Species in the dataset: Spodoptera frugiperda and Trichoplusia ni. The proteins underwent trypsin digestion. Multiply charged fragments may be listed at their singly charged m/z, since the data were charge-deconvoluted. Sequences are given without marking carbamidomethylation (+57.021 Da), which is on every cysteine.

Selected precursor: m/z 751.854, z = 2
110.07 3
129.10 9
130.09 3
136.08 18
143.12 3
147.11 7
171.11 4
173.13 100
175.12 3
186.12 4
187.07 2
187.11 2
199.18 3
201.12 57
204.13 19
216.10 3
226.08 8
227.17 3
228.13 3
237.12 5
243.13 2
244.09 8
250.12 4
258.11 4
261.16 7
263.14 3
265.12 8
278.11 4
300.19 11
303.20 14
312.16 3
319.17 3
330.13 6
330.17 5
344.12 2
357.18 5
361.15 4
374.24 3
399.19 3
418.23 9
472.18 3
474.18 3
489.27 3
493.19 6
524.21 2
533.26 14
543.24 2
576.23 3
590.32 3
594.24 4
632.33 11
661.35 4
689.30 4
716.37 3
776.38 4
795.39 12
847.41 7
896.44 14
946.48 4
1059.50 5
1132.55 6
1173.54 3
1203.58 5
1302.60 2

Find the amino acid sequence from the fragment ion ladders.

The precursor at m/z 751.854 with charge 2+ has a neutral mass of 1501.693 Da.

y series, read from the C-terminus, starting from water plus a proton (19.018):
y1 147.11: +128.09 = K
y2 204.13: +57.02 = G
y3 303.20: +99.07 = V
y4 418.23: +115.03 = D
y5 533.26: +115.03 = D
y6 632.33: +99.07 = V
y7 795.39: +163.06 = Y
y8 896.44: +101.05 = T
y9 1059.50: +163.06 = Y
y10 1173.54: +114.04 = N
Last y -> MH+ (whole peptide): 329.16 = a gap, not read here

The b-ion series, read from the N-terminus, with a start of 1.007 (one proton):
b2 201.12: +200.11 = perhaps L/I + S, or T + V (order unknown)
b3 330.17: +129.05 = E

Together the steps give [200.11 Da]ENYTYVDDVGK, with each open stretch written as its mass.

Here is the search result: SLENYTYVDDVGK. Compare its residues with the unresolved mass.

200.11 = SL (calculated 200.116)
Whole peptide: calculated 1501.694 Da, measured 1501.693.

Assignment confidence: 99%
Annotation: 173.13 = a2 | 201.12 = b2 | 204.13 = y2 | 136.08 = immonium Y | 896.44 = y8 | 533.26 = y5 | 303.20 = y3 | 795.39 = y7 | 632.33 = y6 | 129.10 = y1-H2O | 418.23 = y4 | 244.09 = int EN | 265.12 = int YT | 226.08 = int EN-H2O | 147.11 = y1 | 330.13 = int VDD | 493.19 = int YVDD | 1059.50 = y9 | 330.17 = b3 | 357.18 = int LEN | 237.12 = int YT-CO | 186.12 = y2-H2O | 278.11 = int NY | 250.12 = int NY-CO | 1173.54 = y10 | 263.14 = int YV | 130.09 = y1-NH3 | 216.10 = int EN-CO | 312.16 = b3-H2O | 187.11 = y2-NH3 | 243.13 = int LE